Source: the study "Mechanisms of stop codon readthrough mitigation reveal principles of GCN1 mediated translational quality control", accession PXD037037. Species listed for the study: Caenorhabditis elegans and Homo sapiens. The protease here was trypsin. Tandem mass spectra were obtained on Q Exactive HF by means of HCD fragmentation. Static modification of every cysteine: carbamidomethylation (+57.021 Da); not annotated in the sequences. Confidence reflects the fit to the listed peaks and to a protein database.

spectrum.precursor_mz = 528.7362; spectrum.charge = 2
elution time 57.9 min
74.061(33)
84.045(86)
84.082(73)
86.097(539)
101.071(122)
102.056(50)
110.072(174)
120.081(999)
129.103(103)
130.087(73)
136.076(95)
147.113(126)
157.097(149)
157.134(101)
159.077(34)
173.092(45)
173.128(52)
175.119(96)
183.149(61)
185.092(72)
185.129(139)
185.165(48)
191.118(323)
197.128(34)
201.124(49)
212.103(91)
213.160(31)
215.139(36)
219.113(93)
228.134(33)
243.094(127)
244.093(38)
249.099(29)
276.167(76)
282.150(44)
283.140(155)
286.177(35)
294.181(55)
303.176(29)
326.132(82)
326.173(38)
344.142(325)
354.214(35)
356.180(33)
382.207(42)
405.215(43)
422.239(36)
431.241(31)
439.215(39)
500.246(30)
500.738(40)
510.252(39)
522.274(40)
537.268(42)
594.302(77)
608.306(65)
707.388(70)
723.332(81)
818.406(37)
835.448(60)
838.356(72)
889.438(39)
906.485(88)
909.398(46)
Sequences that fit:
1) FADN[Deamidated]ADQFK, probability 99%
Calculated monoisotopic mass: 1055.4560 Da; Precursor mass error: +1.8 ppm; Matched intensity: 40%; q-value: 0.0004; From protein: VWFA domain-containing protein (CELE_T19D12.4, O76836); Protein's organism: Caenorhabditis elegans; Precursor neutral mass: 1055.458 Da; Order not shown by the fragments: none
Fragment annotation:
147.113  y1
294.181  y2
422.239  y3
537.268  y4
608.306  y5
723.332  y6
838.356  y7
909.398  y8
219.113  b2
129.103  y1-H2O
130.087  y1-NH3
405.215  y3-NH3
191.118  a2
84.045  immonium Q-NH3
84.082  immonium K-NH3
101.071  immonium Q
120.081  immonium F